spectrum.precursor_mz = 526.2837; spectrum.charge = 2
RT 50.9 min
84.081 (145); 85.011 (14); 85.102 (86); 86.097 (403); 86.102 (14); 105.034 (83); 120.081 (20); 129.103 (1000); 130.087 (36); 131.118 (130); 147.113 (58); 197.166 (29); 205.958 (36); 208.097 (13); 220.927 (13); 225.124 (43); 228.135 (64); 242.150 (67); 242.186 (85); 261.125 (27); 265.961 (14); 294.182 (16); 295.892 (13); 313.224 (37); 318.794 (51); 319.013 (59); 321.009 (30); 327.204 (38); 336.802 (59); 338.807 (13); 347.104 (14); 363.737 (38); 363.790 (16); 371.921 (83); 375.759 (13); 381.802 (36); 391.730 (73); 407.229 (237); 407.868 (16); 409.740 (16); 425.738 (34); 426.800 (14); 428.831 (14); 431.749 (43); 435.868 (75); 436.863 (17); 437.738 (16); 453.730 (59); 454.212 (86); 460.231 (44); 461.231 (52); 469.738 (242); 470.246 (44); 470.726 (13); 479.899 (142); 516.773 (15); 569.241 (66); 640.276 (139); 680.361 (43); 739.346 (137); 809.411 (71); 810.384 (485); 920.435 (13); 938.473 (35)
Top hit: IKAVADC(cam)FK
Confidence: 0.99
Modified residues: carbamidomethylation on C7 | Elemental formula: C47H78N12O13S | Theoretical neutral mass: 1050.5532 Da | Mass error: -0.3 ppm | Cleavages seen: 8 of 8 | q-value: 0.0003 | Neutral mass: 1050.553 Da | Stretches of unproven order: none
Ions assigned: K-NH3 immonium 84.081 | L/I immonium 86.097 | F immonium 120.081 | y1-H2O 129.103 | y1-NH3 130.087 | y1 147.113 | int AVA 242.150 | b2 242.186 | y2 294.182 | b3 313.224 | int ADC(cam) 347.104 | y3 454.212 | y8-NH3^2+ 461.231 | y8^2+ 469.738 | y4 569.241 | y5 640.276 | y6 739.346 | y7 810.384 | y8 938.473

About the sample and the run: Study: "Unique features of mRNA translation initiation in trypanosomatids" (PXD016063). The study covers Leishmania tarentolae and Trypanosoma cruzi strain CL Brener. Proteins were proteolysed with trypsin. The experiment used Q Exactive as its mass spectrometer.